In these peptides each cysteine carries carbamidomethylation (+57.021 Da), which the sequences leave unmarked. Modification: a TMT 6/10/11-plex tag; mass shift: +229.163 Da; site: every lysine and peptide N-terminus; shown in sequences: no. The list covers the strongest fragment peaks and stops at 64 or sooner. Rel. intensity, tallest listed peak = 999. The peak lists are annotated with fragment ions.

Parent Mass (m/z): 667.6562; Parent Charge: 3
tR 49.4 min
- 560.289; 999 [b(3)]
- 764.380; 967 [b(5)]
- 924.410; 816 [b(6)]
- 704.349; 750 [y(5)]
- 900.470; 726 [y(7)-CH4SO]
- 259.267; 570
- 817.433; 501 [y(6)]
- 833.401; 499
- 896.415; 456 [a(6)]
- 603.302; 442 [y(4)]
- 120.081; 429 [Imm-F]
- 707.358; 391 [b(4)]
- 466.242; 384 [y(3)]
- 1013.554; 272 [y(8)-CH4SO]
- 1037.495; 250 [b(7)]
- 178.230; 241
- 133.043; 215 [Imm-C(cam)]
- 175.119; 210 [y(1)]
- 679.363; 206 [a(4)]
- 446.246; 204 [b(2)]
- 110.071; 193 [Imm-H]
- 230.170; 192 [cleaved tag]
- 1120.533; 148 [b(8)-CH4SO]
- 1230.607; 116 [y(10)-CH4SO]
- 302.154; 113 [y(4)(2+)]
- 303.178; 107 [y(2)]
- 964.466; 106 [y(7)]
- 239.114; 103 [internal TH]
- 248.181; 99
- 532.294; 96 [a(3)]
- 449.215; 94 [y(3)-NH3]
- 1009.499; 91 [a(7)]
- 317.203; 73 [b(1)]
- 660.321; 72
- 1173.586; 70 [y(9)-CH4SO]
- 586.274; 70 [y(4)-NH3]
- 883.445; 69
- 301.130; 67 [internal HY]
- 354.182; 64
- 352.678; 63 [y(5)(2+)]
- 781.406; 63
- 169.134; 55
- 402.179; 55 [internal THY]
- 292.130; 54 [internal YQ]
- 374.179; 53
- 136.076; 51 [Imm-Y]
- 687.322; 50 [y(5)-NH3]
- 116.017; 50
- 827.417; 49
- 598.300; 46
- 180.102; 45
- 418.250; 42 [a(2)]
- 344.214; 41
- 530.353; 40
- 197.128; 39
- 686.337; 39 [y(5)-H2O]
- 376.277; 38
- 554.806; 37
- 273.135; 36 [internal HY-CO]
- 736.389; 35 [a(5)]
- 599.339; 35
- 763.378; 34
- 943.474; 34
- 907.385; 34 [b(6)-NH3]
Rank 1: SENFGCLM[Oxidation]ITHYQR
ID confidence: secure
Alternatives: -
Mods: oxidation on M8; Molecular formula: C83[13C]4H134N23[15N]O26S2; Theoretical neutral mass: 1999.9447 Da; Error: +1.0 ppm; Matched intensity: 82%; Cleavages seen: 13 of 13; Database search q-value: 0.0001; Protein match: Vegetative protein 296 (sufC, P80866); Neutral mass: 1999.947 Da; Order taken from the database: none

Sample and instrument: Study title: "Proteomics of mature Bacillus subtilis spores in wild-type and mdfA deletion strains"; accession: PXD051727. The sample was obtained from Bacillus subtilis PY79. The sample: strain: PY79; material: mature spores; extract: high pH reversed-phase peptide fraction; fraction: 4. Proteins were subjected to digestion with trypsin. These spectra were measured on Orbitrap Fusion.